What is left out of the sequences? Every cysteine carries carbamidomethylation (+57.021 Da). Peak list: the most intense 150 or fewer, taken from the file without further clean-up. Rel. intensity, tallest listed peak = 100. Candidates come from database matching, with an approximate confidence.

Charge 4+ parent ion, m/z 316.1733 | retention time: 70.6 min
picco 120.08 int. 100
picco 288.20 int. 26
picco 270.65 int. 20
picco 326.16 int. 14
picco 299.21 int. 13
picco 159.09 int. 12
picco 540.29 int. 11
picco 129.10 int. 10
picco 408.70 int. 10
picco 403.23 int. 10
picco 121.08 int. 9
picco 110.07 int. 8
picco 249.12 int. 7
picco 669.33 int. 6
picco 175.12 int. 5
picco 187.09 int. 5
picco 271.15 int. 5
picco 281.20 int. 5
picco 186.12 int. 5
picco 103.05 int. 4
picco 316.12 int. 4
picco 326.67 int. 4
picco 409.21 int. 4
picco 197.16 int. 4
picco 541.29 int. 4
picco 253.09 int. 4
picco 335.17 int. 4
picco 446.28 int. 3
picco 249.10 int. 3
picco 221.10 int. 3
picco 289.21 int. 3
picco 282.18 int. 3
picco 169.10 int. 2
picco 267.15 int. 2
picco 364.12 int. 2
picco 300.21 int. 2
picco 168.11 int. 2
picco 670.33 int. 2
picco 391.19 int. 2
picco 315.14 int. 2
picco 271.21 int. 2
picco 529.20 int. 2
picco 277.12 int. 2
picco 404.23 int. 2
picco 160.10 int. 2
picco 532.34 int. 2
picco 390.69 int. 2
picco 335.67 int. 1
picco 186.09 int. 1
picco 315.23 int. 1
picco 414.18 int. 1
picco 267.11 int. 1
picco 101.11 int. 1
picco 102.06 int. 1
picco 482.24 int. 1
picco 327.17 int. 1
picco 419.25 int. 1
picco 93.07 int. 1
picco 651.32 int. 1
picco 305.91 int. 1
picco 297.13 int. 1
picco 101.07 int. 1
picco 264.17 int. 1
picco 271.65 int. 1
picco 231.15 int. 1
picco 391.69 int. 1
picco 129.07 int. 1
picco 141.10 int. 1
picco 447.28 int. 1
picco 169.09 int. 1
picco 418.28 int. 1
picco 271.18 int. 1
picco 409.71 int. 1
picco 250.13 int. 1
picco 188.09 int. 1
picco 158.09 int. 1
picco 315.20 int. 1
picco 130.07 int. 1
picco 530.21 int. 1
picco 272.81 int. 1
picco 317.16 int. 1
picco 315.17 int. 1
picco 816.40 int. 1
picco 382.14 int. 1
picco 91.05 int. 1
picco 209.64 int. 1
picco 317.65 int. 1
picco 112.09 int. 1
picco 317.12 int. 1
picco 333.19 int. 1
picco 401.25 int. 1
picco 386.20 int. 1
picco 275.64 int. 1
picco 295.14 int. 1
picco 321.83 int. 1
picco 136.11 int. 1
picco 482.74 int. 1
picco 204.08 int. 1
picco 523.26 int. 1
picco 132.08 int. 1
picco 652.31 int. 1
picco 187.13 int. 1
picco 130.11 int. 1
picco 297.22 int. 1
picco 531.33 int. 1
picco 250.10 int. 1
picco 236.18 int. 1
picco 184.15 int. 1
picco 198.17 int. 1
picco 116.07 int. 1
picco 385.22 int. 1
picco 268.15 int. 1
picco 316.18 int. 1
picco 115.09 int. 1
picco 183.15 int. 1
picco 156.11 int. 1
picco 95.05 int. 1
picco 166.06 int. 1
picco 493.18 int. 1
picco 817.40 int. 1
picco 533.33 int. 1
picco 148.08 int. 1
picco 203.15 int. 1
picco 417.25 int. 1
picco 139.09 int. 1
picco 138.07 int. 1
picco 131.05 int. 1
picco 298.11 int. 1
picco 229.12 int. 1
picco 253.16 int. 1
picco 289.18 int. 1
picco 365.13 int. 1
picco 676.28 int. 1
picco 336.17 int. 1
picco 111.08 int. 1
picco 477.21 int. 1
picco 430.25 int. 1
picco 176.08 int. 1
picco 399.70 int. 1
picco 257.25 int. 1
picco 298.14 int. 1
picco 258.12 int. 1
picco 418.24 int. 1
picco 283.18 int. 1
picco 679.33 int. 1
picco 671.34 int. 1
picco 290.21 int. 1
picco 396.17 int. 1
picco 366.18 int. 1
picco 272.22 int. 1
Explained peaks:
* 175.12 = y1 +R
* 288.20 = y2 +L
* 403.23 = y3 +D
* 540.29 = y4 +H
* 270.65 = y4²⁺
* 669.33 = y5 +E
* 335.17 = y5²⁺
* 816.40 = y6 +F
* 408.70 = y6²⁺
* 272.81 = y6³⁺
* 482.24 = y7²⁺ +F
* 321.83 = y7³⁺
* 186.12 = b2 +KG
* 299.21 = b3 +L
* 446.28 = b4 +F
* 158.09 = y1-NH3
* 271.18 = y2-NH3
* 385.22 = y3-H2O
* 386.20 = y3-NH3
* 523.26 = y4-NH3
* 651.32 = y5-H2O
* 326.16 = y5-H2O²⁺
* 399.70 = y6-H2O²⁺
* 168.11 = b2-H2O
* 169.10 = b2-NH3
* 281.20 = b3-H2O
* 282.18 = b3-NH3
* 141.10 = b3-H2O²⁺
* 101.11 = a1
* 271.21 = a3
* 418.28 = a4
* 229.12 = int(DL)
* 249.10 = int(EH-H2O)
* 249.12 = int(FE-CO)
* 253.09 = int(HD)
* 267.11 = int(EH)
* 267.15 = int(FF-CO)
* 277.12 = int(FE)
* 295.14 = int(FF)
* 364.12 = int(EHD-H2O)
* 382.14 = int(EHD)
* 396.17 = int(FEH-H2O)
* 414.18 = int(FEH)
* 529.20 = int(FEHD)
* 102.06 = Imm-E
* 110.07 = Imm-H
* 112.09 = Imm-R-NH3
* 120.08 = Imm-F
* 111.08 = Imm-H isotope
* 121.08 = Imm-F isotope
* 187.13 = b2 isotope
* 250.10 = int(EH-H2O) isotope
* 250.13 = int(FE-CO) isotope
* 268.15 = int(FF-CO) isotope
* 271.15 = y4²⁺ isotope
* 271.65 = y4²⁺ 2nd isotope
* 272.22 = a3 isotope
* 283.18 = b3-NH3 isotope
* 289.21 = y2 isotope
* 290.21 = y2 2nd isotope
* 300.21 = b3 isotope
* 326.67 = y5-H2O²⁺ isotope
* 327.17 = y5-H2O²⁺ 2nd isotope
* 335.67 = y5²⁺ isotope
* 336.17 = y5²⁺ 2nd isotope
* 365.13 = int(EHD-H2O) isotope
* 404.23 = y3 isotope
* 409.21 = y6²⁺ isotope
* 409.71 = y6²⁺ 2nd isotope
* 447.28 = b4 isotope
* 482.74 = y7²⁺ isotope
* 530.21 = int(FEHD) isotope
* 541.29 = y4 isotope
* 670.33 = y5 isotope
* 671.34 = y5 2nd isotope
* 817.40 = y6 isotope
What it could be: {"KGLFFEHDLR": "99%"}
Mods: none; Formula: C59H88N16O15; Protein: Protein CASC3 (CASC3, O15234); Residues the ladder does not order: K1-G2

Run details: Species sampled: Homo sapiens. Recorded for this sample: strain: HEK293T; material: cells. Protein digestion was performed with trypsin. How were the ions fragmented? By HCD.